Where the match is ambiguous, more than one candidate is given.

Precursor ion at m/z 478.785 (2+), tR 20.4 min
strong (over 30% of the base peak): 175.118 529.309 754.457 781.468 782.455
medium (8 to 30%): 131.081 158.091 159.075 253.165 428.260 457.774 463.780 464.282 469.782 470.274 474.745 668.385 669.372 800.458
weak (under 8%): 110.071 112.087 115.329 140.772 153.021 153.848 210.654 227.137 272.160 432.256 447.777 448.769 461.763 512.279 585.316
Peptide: SALRPSGLR (99%)
Formula: C40H73N15O12 | Theoretical neutral mass: 955.5563 Da | Share of listed intensity explained: 77% | Taxon: Homo sapiens | Precursor neutral mass: 955.555 Da | Residues whose order the peaks leave open: S1-A2, S6-G7
Annotated peaks: 112.087 (Imm-R-NH3) | 131.081 (a2) | 158.091 (y1-NH3) | 159.075 (b2) | 175.118 (y1) | 272.160 (b3) | 428.260 (b4) | 432.256 (y4) | 469.782 (precursor-H2O++) | 470.274 (precursor-NH3++) | 512.279 (y5-NH3) | 529.309 (y5) | 668.385 (y6-NH3) | 669.372 (b7) | 754.457 (a8) | 781.468 (y7-NH3) | 782.455 (b8)

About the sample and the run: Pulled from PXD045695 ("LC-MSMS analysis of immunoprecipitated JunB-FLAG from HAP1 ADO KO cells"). Species sampled: Homo sapiens. Flag-Trap immunoprecipitation of JUNB-FLAG, on-bead reduction (DTT), alkylation (chloroacetamide), overnight Arg-C digestion, C18 desalting; nanoLC (Ultimate 3000, EASY-spray) coupled to Orbitrap Eclipse, label-free DDA. Conditions of this sample: strain: HAP1; material: cells; genotype: ADO knockout, transfected with JUNB-FLAG plasmid; health: chronic myelogenous leukemia derived cell line; treatment: non-targeting control siRNA; dose: 25 nM siRNA; medium: IMDM; extract: JUNB-FLAG immunoprecipitation (Flag-Trap), Arg-C digest. The peptide ions were fragmented by HCD; the mass spectrometer was Orbitrap Eclipse.